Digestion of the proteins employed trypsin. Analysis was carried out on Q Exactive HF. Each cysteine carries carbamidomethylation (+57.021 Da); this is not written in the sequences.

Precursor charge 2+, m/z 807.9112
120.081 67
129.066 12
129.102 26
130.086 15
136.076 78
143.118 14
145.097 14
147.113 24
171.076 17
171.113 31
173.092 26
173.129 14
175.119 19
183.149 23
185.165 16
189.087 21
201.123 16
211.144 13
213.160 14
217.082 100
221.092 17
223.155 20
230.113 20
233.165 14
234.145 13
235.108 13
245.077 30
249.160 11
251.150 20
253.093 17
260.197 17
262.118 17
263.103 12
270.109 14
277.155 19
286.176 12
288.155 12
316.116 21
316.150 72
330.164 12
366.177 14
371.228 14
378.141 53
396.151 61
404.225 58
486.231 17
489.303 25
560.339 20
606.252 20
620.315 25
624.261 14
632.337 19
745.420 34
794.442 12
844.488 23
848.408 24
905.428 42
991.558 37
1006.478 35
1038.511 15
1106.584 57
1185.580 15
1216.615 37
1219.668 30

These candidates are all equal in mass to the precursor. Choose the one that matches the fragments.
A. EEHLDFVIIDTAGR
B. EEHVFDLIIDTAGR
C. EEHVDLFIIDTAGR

Answer: A (EEHLDFVIIDTAGR).

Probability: 99%
Assigned peaks: 175.12 is y1, 404.23 is y4, 632.34 is y6, 745.42 is y7, 844.49 is y8, 991.56 is y9, 1106.58 is y10, 1219.67 is y11, 396.15 is b3, 624.26 is b5, 378.14 is b3-H2O, 606.25 is b5-H2O, 230.11 is int(TAG), 330.16 is int(IDT), 366.18 is int(HLD), 120.08 is imm. F
Another precursor seems to contribute: TDVLFDEAYATQIK (2+, m/z 807.41): 147.11 is y1, 217.08 is b2, 260.20 is y2, 316.15 is b3, 489.30 is y4, 560.34 is y5, 794.44 is y7, 1038.51 is y9, 1185.58 is y10